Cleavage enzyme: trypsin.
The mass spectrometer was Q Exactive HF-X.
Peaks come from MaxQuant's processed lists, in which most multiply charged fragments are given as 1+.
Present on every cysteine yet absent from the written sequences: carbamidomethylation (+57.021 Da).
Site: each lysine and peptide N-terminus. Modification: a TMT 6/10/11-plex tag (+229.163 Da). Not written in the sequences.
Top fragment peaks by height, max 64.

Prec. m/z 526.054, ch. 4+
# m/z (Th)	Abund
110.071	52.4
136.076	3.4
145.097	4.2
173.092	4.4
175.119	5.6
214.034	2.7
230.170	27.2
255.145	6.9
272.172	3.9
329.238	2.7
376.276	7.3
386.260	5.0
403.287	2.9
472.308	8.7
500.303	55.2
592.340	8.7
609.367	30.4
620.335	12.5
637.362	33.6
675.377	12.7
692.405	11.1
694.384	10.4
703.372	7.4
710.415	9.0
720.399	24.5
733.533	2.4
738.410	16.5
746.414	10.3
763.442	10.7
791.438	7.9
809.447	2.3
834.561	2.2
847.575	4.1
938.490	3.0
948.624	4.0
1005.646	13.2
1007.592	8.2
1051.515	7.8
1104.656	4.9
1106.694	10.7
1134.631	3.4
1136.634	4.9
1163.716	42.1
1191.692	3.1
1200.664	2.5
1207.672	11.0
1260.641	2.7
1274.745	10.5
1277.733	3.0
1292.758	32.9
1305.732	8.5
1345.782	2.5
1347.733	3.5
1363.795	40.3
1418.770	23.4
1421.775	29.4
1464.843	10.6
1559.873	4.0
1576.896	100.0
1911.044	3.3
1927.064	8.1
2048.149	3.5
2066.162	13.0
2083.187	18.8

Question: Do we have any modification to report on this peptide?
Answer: No, there is none to report.

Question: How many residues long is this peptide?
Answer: Peptide length = 14 residues.

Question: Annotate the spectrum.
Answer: 376.276 -> y1 +K, 733.533 -> y2 +K, 847.575 -> y3 +N, 948.624 -> y4 +T, 1005.646 -> y5 +G, 1106.694 -> y6 +T, 1163.716 -> y7 +G, 1292.758 -> y8 +E, 1363.795 -> y9 +A, 1464.843 -> y10 +T, 329.238 -> b1 +V, 386.260 -> b2 +G, 500.303 -> b3 +N, 637.362 -> b4 +H, 738.410 -> b5 +T, 809.447 -> b6 +A, 938.490 -> b7 +E, 1274.745 -> y8-H2O, 1345.782 -> y9-H2O, 620.335 -> b4-NH3, 720.399 -> b5-H2O, 791.438 -> b6-H2O, 472.308 -> a3, 609.367 -> a4, 710.415 -> a5, 145.097 -> internal-TA-CO, 173.092 -> internal-TA, 110.071 -> Imm-H, 230.170 -> cleaved tag

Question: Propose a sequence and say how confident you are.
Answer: VGNHTAEGTGTNKK [0.99]

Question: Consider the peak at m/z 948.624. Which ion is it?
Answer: m/z 948.624 = y4; the last 4 residues (TNKK), charge 1+.

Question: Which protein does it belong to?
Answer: Double-stranded RNA-binding protein Staufen homolog 1 (STAU1, O95793), residues 325 to 338.